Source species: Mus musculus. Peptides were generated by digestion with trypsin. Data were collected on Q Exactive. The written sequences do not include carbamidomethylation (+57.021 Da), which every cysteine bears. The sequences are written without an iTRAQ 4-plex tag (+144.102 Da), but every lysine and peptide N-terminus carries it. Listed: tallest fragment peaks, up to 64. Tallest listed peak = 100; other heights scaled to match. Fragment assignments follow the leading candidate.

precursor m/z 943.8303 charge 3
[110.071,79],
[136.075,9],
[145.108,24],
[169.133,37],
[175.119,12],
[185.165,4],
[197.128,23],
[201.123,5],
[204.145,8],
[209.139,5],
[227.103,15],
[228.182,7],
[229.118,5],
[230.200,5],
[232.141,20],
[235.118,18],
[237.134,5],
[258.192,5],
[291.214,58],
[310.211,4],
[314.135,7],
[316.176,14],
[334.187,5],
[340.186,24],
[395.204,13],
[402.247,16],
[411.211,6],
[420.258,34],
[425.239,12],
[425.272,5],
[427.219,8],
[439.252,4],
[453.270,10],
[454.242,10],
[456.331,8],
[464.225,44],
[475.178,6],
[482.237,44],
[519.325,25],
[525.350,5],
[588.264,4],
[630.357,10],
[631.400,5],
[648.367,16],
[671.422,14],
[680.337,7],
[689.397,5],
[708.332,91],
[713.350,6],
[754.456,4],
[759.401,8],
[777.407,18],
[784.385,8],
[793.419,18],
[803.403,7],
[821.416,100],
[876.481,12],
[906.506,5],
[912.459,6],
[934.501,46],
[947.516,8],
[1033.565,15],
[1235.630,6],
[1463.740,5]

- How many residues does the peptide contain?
  It contains 23 residues.

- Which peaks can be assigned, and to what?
  291.214 is y1, 420.258 is y2, 519.325 is y3, 648.367 is y4, 777.407 is y5, 876.481 is y6, 947.516 is y7, 1235.630 is y10, 1463.740 is y12, 232.141 is b1, 395.204 is b2, 482.237 is b3, 708.332 is b5, 821.416 is b6, 934.501 is b7, 1033.565 is b8, 402.247 is y2-H2O, 630.357 is y4-H2O, 316.176 is y4-NH3++, 759.401 is y5-H2O, 464.225 is b3-H2O, 803.403 is b6-H2O, 204.145 is a1, 454.242 is a3, 680.337 is a5, 793.419 is a6, 906.506 is a7, 169.133 is internal PV-CO, 197.128 is internal PV, 201.123 is internal LD-CO, 209.139 is internal VH-CO, 227.103 is internal PE, 229.118 is internal LD, 235.118 is internal HP, 237.134 is internal VH, 310.211 is internal PVL, 314.135 is internal SPE, 334.187 is internal VHP, 340.186 is internal PEL, 425.239 is internal PVLD, 427.219 is internal SPEL, 453.270 is internal PELI, 689.397 is internal PELIVH, 110.071 is imm. H, 136.075 is imm. Y, 145.108 is intact tag

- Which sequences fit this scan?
    SYSPELIVHPVLDSSNAVEEVEK: 99%

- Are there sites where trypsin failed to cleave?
  None present.

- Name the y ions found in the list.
  y1, y2, y3, y4, y5, y6, y7, y10 and y12.

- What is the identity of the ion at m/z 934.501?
  m/z 934.501 is b7: the first 7 residues (SYSPELI), charge 1+.